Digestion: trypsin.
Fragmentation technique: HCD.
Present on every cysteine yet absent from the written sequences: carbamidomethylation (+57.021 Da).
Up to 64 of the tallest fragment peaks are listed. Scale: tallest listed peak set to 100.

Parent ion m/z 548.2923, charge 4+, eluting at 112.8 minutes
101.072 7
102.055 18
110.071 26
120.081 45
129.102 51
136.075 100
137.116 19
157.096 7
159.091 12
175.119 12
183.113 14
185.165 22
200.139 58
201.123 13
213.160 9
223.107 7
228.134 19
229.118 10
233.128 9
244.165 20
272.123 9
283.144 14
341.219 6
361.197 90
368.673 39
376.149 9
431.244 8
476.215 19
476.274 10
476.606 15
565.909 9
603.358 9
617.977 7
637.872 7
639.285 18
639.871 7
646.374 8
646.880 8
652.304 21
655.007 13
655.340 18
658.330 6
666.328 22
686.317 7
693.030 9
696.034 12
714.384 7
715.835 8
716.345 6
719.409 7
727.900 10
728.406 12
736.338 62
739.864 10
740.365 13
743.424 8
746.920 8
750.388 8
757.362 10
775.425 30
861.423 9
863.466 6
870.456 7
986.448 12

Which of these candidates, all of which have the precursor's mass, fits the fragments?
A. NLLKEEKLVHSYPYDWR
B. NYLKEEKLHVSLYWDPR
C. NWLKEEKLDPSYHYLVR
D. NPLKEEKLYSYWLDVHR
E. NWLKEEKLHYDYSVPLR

A. Count the b and y ions that match: 13 for A, 4 for B, 1 for C, 1 for D and 1 for E.

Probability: 0.99
Identified fragments:
102.055	E immonium
110.071	H immonium
136.075	Y immonium
159.091	W immonium
175.119	y1
185.165	internal LV-CO
200.139	a2
213.160	internal LV
228.134	b2
341.219	b3
361.197	y2
368.673	y5^2
376.149	internal PYD
431.244	b11^3
476.274	b8-NH3^2
639.285	y4
646.374	b11^2
646.880	b11^2+i
655.007	y15^3
655.340	y15^3+i
727.900	b12^2
728.406	b12^2+i
736.338	y5
861.423	y13^2
986.448	y7